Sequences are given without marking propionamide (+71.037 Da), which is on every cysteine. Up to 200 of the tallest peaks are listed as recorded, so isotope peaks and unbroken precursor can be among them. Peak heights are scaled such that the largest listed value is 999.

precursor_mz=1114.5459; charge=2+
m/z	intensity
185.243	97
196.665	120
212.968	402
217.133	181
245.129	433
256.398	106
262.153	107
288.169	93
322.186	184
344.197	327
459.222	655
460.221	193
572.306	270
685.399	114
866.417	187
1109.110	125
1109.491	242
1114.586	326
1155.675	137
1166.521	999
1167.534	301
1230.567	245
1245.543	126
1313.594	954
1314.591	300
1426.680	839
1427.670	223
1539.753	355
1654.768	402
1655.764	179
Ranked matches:
1. VMPFVDILFGNEMEAAAFAR | 90%
Mods: none
Elemental formula: C102H154N24O28S2
Precursor error: -1.5 ppm
Explained intensity: 74%
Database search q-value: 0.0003
Assignments: {"217.133": "internal PF-28", "245.129": "internal PF", "344.197": "internal PFV", "459.222": "internal PFVD", "460.221": "internal PFVD 13C", "572.306": "internal PFVDI", "866.417": "y8", "1109.491": "y10", "1166.521": "y11", "1167.534": "y11 13C", "1313.594": "y12", "1314.591": "y12 13C", "1426.680": "y13", "1539.753": "y14", "1654.768": "y15", "1655.764": "y15 13C"}

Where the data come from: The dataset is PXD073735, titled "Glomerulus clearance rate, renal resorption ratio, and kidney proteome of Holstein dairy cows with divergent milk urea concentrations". Sampled organism(s): Bos taurus. Conditions of this sample: strain: German Holstein; material: kidney cortex and medulla; medium: total mixed ration, 15% crude protein. The sample was digested using trypsin. For these measurements the instrument was Q Exactive HF.